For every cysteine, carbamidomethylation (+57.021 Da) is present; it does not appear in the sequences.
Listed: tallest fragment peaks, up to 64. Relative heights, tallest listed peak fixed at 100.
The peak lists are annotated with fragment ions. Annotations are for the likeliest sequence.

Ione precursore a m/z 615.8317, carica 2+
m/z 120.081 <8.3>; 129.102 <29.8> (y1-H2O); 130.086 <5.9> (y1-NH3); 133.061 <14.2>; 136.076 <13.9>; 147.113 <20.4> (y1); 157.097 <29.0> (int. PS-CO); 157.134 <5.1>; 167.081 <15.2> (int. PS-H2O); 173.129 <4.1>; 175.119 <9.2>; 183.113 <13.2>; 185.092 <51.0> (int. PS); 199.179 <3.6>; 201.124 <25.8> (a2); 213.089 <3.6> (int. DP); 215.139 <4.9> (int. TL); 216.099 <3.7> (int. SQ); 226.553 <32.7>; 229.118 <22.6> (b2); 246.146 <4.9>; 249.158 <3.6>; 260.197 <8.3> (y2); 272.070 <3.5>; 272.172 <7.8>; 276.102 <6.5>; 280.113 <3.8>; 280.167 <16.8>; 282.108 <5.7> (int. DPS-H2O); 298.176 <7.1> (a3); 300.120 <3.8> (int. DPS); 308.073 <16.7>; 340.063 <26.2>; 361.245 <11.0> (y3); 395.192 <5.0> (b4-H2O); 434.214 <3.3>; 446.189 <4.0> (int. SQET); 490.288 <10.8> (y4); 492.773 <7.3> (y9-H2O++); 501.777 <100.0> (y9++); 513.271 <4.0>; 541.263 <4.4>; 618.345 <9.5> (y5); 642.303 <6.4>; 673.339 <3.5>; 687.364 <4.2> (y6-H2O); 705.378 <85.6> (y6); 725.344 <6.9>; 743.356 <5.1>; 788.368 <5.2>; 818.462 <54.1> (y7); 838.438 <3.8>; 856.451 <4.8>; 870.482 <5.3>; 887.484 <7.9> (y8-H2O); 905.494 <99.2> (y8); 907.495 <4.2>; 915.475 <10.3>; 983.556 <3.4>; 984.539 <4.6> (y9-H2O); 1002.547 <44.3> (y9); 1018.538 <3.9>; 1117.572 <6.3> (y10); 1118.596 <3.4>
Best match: LDPSISQETLK (0.99)
Mods: none
Intensity explained: 72%
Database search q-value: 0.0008
Source protein: ABC transporter permease (CBS1_06680, A0ABX5QSQ9)
Organism: Fervidobacterium changbaicum

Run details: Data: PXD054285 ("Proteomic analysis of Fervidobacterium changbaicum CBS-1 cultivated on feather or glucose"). The sample under study is from Fervidobacterium changbaicum. Sample details: strain: CBS-1; genome: CP026721. For digestion, trypsin was used. Mass spectrometer: Orbitrap Exploris 480.